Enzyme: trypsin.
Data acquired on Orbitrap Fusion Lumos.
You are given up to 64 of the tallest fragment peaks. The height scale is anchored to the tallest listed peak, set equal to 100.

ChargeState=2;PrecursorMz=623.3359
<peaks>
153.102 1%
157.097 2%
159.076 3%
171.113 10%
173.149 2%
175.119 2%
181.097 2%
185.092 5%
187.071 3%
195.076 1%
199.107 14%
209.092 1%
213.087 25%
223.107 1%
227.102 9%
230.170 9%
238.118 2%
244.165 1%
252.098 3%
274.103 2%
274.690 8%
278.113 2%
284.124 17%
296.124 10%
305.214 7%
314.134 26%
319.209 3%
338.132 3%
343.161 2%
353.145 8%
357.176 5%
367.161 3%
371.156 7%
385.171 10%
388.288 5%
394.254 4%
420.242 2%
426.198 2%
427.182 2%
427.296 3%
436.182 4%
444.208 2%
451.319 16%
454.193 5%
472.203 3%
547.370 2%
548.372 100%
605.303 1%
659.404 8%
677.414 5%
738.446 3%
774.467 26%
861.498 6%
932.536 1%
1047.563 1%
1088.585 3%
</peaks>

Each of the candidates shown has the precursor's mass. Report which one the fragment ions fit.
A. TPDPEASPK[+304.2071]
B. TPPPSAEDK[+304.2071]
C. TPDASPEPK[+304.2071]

Final answer: C, TPDASPEPK[+304.2071]. Ion matches (b and y): 6 for A, 3 for B and 11 for C.

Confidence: very strong
Marked peaks:
451.32 → y1+
548.37 → y2+
677.41 → y3+
774.47 → y4+
861.50 → y5+
932.54 → y6+
1047.56 → y7+
199.11 → b2+
314.13 → b3+
385.17 → b4+
472.20 → b5+
659.40 → y3-H2O+
181.10 → b2-H2O+
296.12 → b3-H2O+
367.16 → b4-H2O+
454.19 → b5-H2O+
171.11 → a2+
357.18 → a4+
444.21 → a5+
157.10 → int SP-CO
159.08 → int AS
185.09 → int SP
187.07 → int DA
209.09 → int PE-H2O
213.09 → int PD
227.10 → int PE
274.10 → int DAS
284.12 → int PDA
371.16 → int PDAS
305.21 → whole tag